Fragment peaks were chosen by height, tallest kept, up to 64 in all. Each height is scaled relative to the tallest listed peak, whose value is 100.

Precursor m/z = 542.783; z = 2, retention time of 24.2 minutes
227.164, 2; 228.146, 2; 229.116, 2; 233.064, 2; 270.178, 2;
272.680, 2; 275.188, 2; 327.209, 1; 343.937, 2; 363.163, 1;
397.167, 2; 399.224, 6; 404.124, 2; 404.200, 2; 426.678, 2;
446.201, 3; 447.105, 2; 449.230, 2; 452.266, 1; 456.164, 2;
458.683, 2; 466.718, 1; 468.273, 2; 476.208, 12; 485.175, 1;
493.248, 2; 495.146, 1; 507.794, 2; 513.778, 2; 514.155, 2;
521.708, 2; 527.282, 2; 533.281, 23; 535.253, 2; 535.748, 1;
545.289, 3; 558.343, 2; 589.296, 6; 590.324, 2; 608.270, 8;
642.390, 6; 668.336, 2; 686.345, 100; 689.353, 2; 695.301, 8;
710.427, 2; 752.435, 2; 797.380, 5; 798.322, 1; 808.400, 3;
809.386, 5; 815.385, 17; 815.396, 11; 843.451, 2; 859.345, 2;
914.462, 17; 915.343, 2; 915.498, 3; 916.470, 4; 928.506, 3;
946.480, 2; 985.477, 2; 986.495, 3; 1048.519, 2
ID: VAVEPLGEDR (99%)
Calculated mass: 1083.5560 Da; Backbone bonds with an ion: 6 of 9; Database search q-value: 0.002; Organism: Caulobacter vibrioides; Precursor neutral mass: 1083.551 Da; Order not fixed by the main ion series: G7-R10
Identified fragments:
227.164, 2 (none); 228.146, 2 (none); 229.116, 2 (internal VE); 233.064, 2 (none); 270.178, 2 (b3);
272.680, 2 (none); 275.188, 2 (none); 327.209, 1 (none); 343.937, 2 (none); 363.163, 1 (none);
397.167, 2 (none); 399.224, 6 (b4); 404.124, 2 (none); 404.200, 2 (none); 426.678, 2 (none);
446.201, 3 (none); 447.105, 2 (none); 449.230, 2 (none); 452.266, 1 (none); 456.164, 2 (none);
458.683, 2 (none); 466.718, 1 (none); 468.273, 2 (none); 476.208, 12 (y4); 485.175, 1 (none);
493.248, 2 (y9(2+)); 495.146, 1 (none); 507.794, 2 (none); 513.778, 2 (none); 514.155, 2 (none);
521.708, 2 (none); 527.282, 2 (none); 533.281, 23 (none); 535.253, 2 (none); 535.748, 1 (none);
545.289, 3 (none); 558.343, 2 (none); 589.296, 6 (y5); 590.324, 2 (none); 608.270, 8 (none);
642.390, 6 (none); 668.336, 2 (y6-18); 686.345, 100 (y6); 689.353, 2 (none); 695.301, 8 (none);
710.427, 2 (none); 752.435, 2 (none); 797.380, 5 (y7-18); 798.322, 1 (none); 808.400, 3 (none);
809.386, 5 (none); 815.385, 17 (y7); 815.396, 11 (none); 843.451, 2 (none); 859.345, 2 (none);
914.462, 17 (y8); 915.343, 2 (none); 915.498, 3 (none); 916.470, 4 (none); 928.506, 3 (none);
946.480, 2 (none); 985.477, 2 (y9); 986.495, 3 (none); 1048.519, 2 (none)

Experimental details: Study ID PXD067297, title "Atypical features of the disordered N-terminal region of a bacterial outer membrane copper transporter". Sample species: Caulobacter vibrioides NA1000. The sample: strain: NA1000; medium: PYE. Enzyme: trypsin. The measurements were made on timsTOF Pro.